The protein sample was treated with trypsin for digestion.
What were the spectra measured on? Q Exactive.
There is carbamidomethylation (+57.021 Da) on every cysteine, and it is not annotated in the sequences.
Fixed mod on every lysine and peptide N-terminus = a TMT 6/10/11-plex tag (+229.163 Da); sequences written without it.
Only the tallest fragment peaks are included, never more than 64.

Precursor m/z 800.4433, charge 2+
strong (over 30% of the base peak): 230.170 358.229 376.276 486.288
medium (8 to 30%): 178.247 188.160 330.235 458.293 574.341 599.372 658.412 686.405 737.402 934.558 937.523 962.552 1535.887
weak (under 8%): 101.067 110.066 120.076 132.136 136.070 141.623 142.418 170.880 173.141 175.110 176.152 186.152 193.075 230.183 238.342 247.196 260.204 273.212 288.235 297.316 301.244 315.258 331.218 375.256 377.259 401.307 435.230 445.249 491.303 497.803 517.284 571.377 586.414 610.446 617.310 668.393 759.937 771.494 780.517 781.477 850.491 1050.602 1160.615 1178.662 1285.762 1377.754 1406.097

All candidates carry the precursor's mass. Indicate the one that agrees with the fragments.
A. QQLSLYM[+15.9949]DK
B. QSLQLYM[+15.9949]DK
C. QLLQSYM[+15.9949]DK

A = QQLSLYM[+15.9949]DK. Count the b and y ions that match: 7 for A, 5 for B and 4 for C.

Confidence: confident
Matched peaks:
y1: 376.28
y2: 491.30
b1: 358.23
b2: 486.29
b3: 599.37
b4: 686.41
b6: 962.55
y3-CH4SO: 574.34
y4-CH4SO: 737.40
y5-CH4SO: 850.49
y6-CH4SO: 937.52
y7-CH4SO: 1050.60
y8-CH4SO: 1178.66
b4-H2O: 668.39
b5-H2O: 781.48
b8-CH4SO: 1160.62
a1: 330.24
a2: 458.29
a3: 571.38
a4: 658.41
a6: 934.56
tag ion: 230.17